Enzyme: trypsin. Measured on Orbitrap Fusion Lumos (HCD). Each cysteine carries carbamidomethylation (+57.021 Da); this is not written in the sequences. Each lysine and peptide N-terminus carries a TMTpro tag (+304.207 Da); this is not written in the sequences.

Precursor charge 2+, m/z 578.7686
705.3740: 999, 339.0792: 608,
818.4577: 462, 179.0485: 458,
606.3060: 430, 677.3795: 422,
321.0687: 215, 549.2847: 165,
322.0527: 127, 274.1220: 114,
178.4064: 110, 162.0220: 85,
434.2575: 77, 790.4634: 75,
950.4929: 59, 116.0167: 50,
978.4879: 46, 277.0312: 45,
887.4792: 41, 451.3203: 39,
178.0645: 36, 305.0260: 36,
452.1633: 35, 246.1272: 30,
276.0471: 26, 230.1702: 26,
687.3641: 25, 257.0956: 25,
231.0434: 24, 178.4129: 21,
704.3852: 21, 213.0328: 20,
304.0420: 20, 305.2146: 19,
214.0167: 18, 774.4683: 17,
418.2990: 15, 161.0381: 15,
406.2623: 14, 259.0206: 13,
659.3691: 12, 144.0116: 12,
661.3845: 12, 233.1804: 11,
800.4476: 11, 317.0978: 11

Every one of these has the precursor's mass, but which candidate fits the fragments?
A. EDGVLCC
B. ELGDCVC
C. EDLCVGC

Candidate A.

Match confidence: very strong, 99%
Ions assigned:
- y1-H2O+, 161.0381
- y1+, 179.0485
- int LC-CO, 246.1272
- int LC, 274.1220
- whole tag, 305.2146
- y2-H2O+, 321.0687
- y2+, 339.0792
- a1+, 406.2623
- b1+, 434.2575
- y3+, 452.1633
- b2+, 549.2847
- b3+, 606.3060
- a4+, 677.3795
- b4-H2O+, 687.3641
- b4+, 705.3740
- a5+, 790.4634
- b5-H2O+, 800.4476
- b5+, 818.4577
- a6+, 950.4929
- b6+, 978.4879